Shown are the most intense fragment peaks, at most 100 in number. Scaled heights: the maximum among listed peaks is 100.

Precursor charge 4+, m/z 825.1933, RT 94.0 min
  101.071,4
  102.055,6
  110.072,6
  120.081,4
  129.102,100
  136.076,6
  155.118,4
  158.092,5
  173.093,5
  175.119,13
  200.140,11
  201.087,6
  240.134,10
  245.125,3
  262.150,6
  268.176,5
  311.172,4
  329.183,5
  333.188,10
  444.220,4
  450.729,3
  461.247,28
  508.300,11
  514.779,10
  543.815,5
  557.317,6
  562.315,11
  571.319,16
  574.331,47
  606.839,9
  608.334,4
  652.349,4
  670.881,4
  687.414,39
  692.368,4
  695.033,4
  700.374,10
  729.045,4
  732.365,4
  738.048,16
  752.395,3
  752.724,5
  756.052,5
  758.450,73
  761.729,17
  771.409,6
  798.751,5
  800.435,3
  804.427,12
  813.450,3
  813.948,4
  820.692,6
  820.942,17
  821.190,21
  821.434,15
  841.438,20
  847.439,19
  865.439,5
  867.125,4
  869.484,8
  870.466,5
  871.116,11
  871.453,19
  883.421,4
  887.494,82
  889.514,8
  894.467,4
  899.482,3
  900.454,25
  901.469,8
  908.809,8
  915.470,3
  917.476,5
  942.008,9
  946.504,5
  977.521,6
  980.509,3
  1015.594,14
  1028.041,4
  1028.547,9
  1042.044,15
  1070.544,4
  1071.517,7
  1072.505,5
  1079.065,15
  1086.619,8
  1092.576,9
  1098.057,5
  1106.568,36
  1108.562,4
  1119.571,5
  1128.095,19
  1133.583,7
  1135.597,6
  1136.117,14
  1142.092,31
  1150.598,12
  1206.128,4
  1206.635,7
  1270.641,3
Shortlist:
1. KRAQSEAEKLAKERQEAEEAKEALLQASR 99%
Theoretical neutral mass: 3296.7437 Da | Precursor error: +0.1 ppm | Explained intensity: 73% | Cleavages seen: 21 of 28 | Source protein: Moesin (MSN, P26038)
Fragment ions:
- y1+, 175.119
- y2+, 262.150
- y3+, 333.188
- y4+, 461.247
- y5+, 574.331
- y6+, 687.414
- y7+, 758.450
- y8+, 887.494
- y9+, 1015.594
- y9++, 508.300
- y10+, 1086.619
- y10++, 543.815
- y11++, 608.334
- y19++, 1079.065
- y20++, 1135.597
- b6+, 700.374
- b7+, 771.409
- b8+, 900.454
- b8++, 450.729
- b9+, 1028.547
- b9++, 514.779
- b10++, 571.319
- b11++, 606.839
- b12++, 670.881
- b14++, 813.450
- b16++, 942.008
- b17++, 977.521
- b18++, 1042.044
- b18+++, 695.033
- b19++, 1106.568
- b19+++, 738.048
- b20++, 1142.092
- b20+++, 761.729
- b21++, 1206.128
- b21+++, 804.427
- b22++, 1270.641
- b22+++, 847.439
- b23+++, 871.116
- b24+++, 908.809
- b25+++, 946.504
- y1-NH3+, 158.092
- y2-NH3+, 245.125
- y4-NH3+, 444.220
- y8-H2O+, 869.484
- y8-NH3+, 870.466
- y19-NH3++, 1070.544
- b2-NH3+, 268.176
- b8-NH3+, 883.421
- b10-H2O++, 562.315
- b19-NH3++, 1098.057
- b20-NH3++, 1133.583
- precursor-H2O++++, 820.692
- precursor-NH3++++, 820.942
- internal-EA-CO, 173.093
- internal-AK, 200.140
- internal-EA, 201.087
- internal-AEK-H2O, 311.172
- internal-AEK, 329.183
- imm Q, 101.071
- imm E, 102.055
- b14++ M+1, 813.948
- precursor-NH3++++ M+1, 821.190
- precursor-NH3++++ M+2, 821.434
- b23+++ M+1, 871.453
- b21++ M+1, 1206.635

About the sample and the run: Derived from Homo sapiens. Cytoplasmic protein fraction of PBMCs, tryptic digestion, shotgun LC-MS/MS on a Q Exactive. Sample conditions: material: peripheral blood mononuclear cells; treatment: inflammatory stimulation; extract: cytoplasmic protein fraction; method: Q Exactive, shotgun LC-MS/MS. Digestion of the proteins employed trypsin. Frag. method: HCD.